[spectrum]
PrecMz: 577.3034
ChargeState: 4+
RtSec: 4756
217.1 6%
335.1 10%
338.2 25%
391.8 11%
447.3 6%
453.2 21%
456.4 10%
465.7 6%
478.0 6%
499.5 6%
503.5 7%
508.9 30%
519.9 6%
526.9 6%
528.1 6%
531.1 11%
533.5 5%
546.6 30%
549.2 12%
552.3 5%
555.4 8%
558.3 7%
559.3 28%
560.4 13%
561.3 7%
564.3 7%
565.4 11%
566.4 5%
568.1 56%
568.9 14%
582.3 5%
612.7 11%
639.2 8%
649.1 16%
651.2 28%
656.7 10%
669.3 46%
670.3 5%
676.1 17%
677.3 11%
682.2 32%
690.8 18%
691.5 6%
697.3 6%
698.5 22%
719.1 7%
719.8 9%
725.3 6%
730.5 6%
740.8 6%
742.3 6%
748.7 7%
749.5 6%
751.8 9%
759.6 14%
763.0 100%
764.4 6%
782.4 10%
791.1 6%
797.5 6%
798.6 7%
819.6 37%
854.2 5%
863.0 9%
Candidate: MIEIEKPKVDIVELSEDYR, secure, 99%
Modified residues: none; Formula: C102H168N24O34S; Share of listed intensity explained: 38%; Cleavages seen: 7 of 18; From protein: DNA-directed RNA polymerase subunit alpha (rpoA, Q18CI5); Order not shown by the fragments: M1-I11, Y18-R19
Fragment annotation:
a2 217.1
y5 2+ 335.1
y2 338.2
y6 2+ 391.8
y3 453.2
y7 2+ 456.4
y4 582.3
b11 2+ 649.1
y5 669.3
y5 isotope 670.3
b12 2+ 698.5
b13 2+ 763.0
y6-H2O 764.4
y6 782.4
b14 2+ 819.6
b15 2+ 863.0

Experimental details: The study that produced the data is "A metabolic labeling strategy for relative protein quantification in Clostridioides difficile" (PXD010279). Sample from Clostridioides difficile 630. Conditions of this sample: strain: 630Δerm; material: cells; extract: cytosolic protein fraction; medium: brain heart infusion (BHI) complex medium; time: late exponential phase; internal standard: 15N-labelled cells grown on 15N-CDCM. enzyme=trypsin. MS instrument: LTQ Orbitrap Velos | fragmentation: CID. Expect fragment mass errors of up to 0.5 m/z.